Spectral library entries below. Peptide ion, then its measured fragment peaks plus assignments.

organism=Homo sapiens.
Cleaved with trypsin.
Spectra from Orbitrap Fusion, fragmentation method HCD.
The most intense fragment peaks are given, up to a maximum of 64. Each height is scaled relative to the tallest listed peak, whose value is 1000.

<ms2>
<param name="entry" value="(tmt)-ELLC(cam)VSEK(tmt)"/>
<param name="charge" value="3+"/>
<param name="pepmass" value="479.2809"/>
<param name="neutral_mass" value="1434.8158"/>
<productMz>110.071 120.081 133.043 136.076 149.540 149.546 149.553 149.559 158.092 173.454 175.119 230.170 232.111 244.157 248.181 288.203 343.254 347.216 359.212 376.275 396.740 433.297 435.271 444.301 447.312 458.281 461.297 472.297 480.975 487.308 490.309 504.656 505.319 528.316 528.650 534.344 550.298 556.366 557.385 568.341 571.366 574.339 580.367 585.381 591.351 592.351 602.408 629.303 645.349 648.358 654.403 664.344 668.885 673.408 691.418 706.913 711.465 714.412 714.913 717.417 745.412 792.472 801.505 844.475</productMz>
<intensity>201 698 355 86 66 142 104 75 52 73 313 332 48 49 918 375 88 70 145 674 84 56 206 107 92 91 47 542 61 87 47 142 396 98 956 81 146 128 59 56 102 69 64 773 50 1000 51 53 69 88 440 45 226 52 233 47 84 69 74 139 506 88 59 64</intensity>
<annotation>"" "" "C(cam) immonium" "" "" "" "" "" "" "" "" "intact tag" "" "y2-H2O^2+" "" "" "" "" "b1" "y1" "" "" "" "a2" "" "" "" "b2" "" "y2-H2O" "" "" "y2" "" "" "" "" "" "a3" "" "" "y3-H2O" "" "b3" "" "y3" "" "" "" "" "" "" "" "y4-H2O" "y4" "" "" "" "" "a4" "b4" "" "" "b5"</annotation>
</ms2>
Estimated confidence: 99%

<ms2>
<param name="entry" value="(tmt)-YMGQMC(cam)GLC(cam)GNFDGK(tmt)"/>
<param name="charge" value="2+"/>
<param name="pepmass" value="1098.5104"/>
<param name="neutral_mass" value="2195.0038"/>
<productMz>122.056 122.112 122.117 138.054 173.149 173.453 173.462 175.119 176.159 188.159 204.086 230.170 248.181 365.238 376.275 393.234 404.234 433.297 496.279 524.272 541.345 548.324 581.295 681.360 695.390 709.354 762.390 788.958 804.991 812.400 840.396 860.536 861.527 866.455 972.435 1000.430 1026.486 1052.037 1057.442 1069.030 1089.497 1089.996 1139.582 1142.532 1170.532 1194.647 1196.582 1216.637 1330.560 1339.589 1340.707 1356.624 1401.625 1487.660 1501.620 1503.623 1672.740 1763.721 1776.799 1803.769 1834.541 1926.778 1929.753 1970.317</productMz>
<intensity>58 50 57 66 69 403 772 70 56 48 59 869 179 198 167 386 47 1000 71 179 65 180 108 119 120 295 44 101 53 65 170 96 45 176 73 155 203 45 106 44 68 225 72 99 143 721 186 48 103 50 59 211 49 104 107 48 116 340 44 73 44 47 71 44</intensity>
<annotation>"" "" "" "" "" "" "" "" "" "" "" "intact tag" "" "a1" "y1" "b1" "" "y2" "a2" "b2" "" "y3" "b3" "a4" "y4" "b4" "" "" "" "a5" "b5" "" "" "y6" "a6" "b6" "y7" "" "b7" "" "precursor-H2O^2+" "precursor-NH3^2+" "y8" "a8" "b8" "" "y9" "" "b9" "y10-NH3" "" "y10" "" "y11" "b11" "" "y13" "b13" "" "y14" "" "" "" ""</annotation>
</ms2>
Estimated confidence: 99%

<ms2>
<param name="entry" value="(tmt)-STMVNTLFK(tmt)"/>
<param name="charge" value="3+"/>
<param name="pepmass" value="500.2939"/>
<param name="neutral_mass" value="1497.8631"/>
<productMz>104.053 110.071 120.081 169.134 170.092 171.077 173.461 187.144 188.103 197.129 198.087 214.107 214.119 216.098 230.170 233.165 259.144 261.150 262.176 283.177 284.160 285.144 297.155 317.202 375.274 376.276 386.260 400.240 409.225 418.250 423.223 432.228 465.768 473.327 475.344 489.359 505.268 505.317 521.296 522.343 523.344 531.278 544.330 548.289 549.291 586.354 603.404 620.365 634.362 636.429 648.360 657.412 665.389 734.407 737.477 762.403 802.432 819.421 830.485 833.511 835.454 845.439 851.519 863.450</productMz>
<intensity>18 14 89 16 19 13 52 32 16 13 71 14 25 31 89 12 25 18 13 24 13 16 14 18 13 385 12 14 17 109 56 35 40 13 15 18 15 21 54 29 1000 20 23 12 472 30 25 53 30 148 357 22 19 20 47 295 26 37 15 18 39 126 18 147</intensity>
<annotation>"M immonium" "" "F immonium" "" "" "" "" "" "internal-NT-CO" "" "internal-NT-H2O" "" "internal-VN" "internal-NT" "intact tag" "" "" "" "y2^2+" "" "" "" "" "b1" "" "y1" "" "b2-H2O" "" "b2" "" "" "" "" "" "" "" "" "a3" "" "y2" "b3-H2O" "" "" "b3" "" "" "a4" "" "y3" "b4" "" "" "a5" "y4" "b5" "" "" "" "y5-H2O" "a6" "b6-H2O" "y5" "b6"</annotation>
</ms2>
Estimated confidence: 99%

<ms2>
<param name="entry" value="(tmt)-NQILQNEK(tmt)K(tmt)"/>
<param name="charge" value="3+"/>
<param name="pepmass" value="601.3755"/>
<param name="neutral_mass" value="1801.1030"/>
<productMz>110.071 173.457 175.119 176.160 230.170 248.181 344.213 367.270 376.276 472.271 473.256 504.336 523.344 525.308 528.317 543.837 546.992 552.844 559.867 569.316 581.012 584.595 584.847 585.357 595.367 595.702 597.084 597.333 597.583 609.383 617.371 633.365 644.367 665.929 667.350 682.365 683.033 698.440 713.925 722.931 727.408 729.957 732.382 733.531 748.740 749.073 777.447 786.979 796.445 813.985 814.485 821.972 822.497 822.997 830.432 837.491 976.615 1044.541 1046.554 1048.552 1069.586 1485.864 1487.860 1493.875</productMz>
<intensity>210 219 61 38 335 262 67 76 167 102 45 42 81 63 48 37 36 46 37 67 38 90 59 93 73 215 51 52 63 97 29 63 39 73 48 61 29 57 29 34 85 53 43 39 101 189 30 132 42 120 159 55 657 1000 38 36 35 44 43 34 30 43 75 30</intensity>
<annotation>"" "" "" "" "intact tag" "" "b1" "y2^2+" "y1" "b2" "" "" "" "" "" "y5-H2O^2+" "" "y5^2+" "" "" "" "" "" "b3" "precursor-H2O^3+" "precursor-NH3^3+" "" "" "" "y6^2+" "" "" "" "y7^2+" "" "" "" "b4" "b8^2+" "" "" "y8^2+" "" "y2" "" "" "" "" "" "" "" "" "" "" "" "" "y4" "" "" "" "b7" "" "" ""</annotation>
</ms2>
Estimated confidence: 99%

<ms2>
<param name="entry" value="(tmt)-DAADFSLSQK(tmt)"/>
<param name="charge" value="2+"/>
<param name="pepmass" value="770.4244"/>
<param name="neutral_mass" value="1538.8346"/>
<productMz>110.071 173.459 188.160 230.170 248.181 273.212 345.197 376.275 388.240 416.234 459.276 482.296 487.272 504.333 556.367 591.367 602.299 620.322 670.407 691.362 692.368 704.452 717.402 721.372 728.863 737.428 737.929 747.933 748.453 749.368 753.847 755.422 758.427 760.934 761.421 791.484 804.449 818.393 836.400 918.488 919.493 921.486 931.474 938.552 949.482 1036.513 1053.578 1124.615 1136.576 1146.567 1164.568 1182.585 1195.652 1310.679 1317.722 1319.736 1337.760 1364.699 1365.700 1366.707 1381.717 1382.717 1384.725 1385.725</productMz>
<intensity>55 370 46 849 182 83 414 476 102 231 66 61 197 201 90 393 1000 52 53 57 68 158 90 47 66 124 698 66 318 234 46 63 47 61 377 255 66 78 343 81 115 80 73 722 212 133 253 207 56 64 118 118 311 204 57 47 47 69 86 117 309 739 730 737</intensity>
<annotation>"" "" "" "intact tag" "" "" "b1" "y1" "a2" "b2" "a3" "" "b3" "y2" "" "y3" "b4" "" "" "" "" "y4" "" "a5" "" "" "" "" "" "b5" "" "" "" "" "precursor-H2O^2+" "y5" "" "b6-H2O" "b6" "" "" "a7" "b7-H2O" "y6" "b7" "b8" "y7" "y8" "a9" "b9-H2O" "b9" "" "y9" "" "" "" "" "" "" "" "" "" "" ""</annotation>
</ms2>
Estimated confidence: 99%

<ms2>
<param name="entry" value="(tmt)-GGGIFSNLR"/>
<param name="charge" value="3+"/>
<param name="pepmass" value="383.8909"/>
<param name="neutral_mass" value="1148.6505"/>
<productMz>103.054 112.087 115.087 116.071 120.081 156.113 158.092 162.091 173.457 175.119 200.140 202.082 207.113 228.134 230.170 235.108 243.665 270.144 271.176 287.192 288.203 315.167 316.218 331.139 331.218 344.213 349.151 357.244 368.193 373.240 376.275 400.229 401.234 418.261 444.302 454.239 455.223 463.308 471.268 472.250 485.322 486.324 489.278 499.262 514.319 543.371 618.336 619.330 633.393 636.347 661.389</productMz>
<intensity>18 11 11 11 1000 23 46 13 61 170 38 92 47 15 40 23 14 18 70 30 71 15 30 14 13 129 12 16 18 256 12 35 979 37 26 14 16 25 20 32 20 520 602 34 341 16 50 27 18 228 24</intensity>
<annotation>"" "R-NH3 immonium" "" "" "F immonium" "" "y1-NH3" "" "" "y1" "internal-NL-CO" "internal-SN" "internal-FS-CO" "internal-NL" "intact tag" "internal-FS" "" "" "y2-NH3" "b1" "y2" "internal-SNL" "a2" "internal-FSN-H2O" "" "b2" "internal-FSN" "" "" "a3" "" "" "b3" "" "" "" "" "" "y4-H2O" "y4-NH3" "" "a4" "y4" "" "b4" "" "y5-H2O" "" "a5" "y5" "b5"</annotation>
</ms2>
Estimated confidence: 99%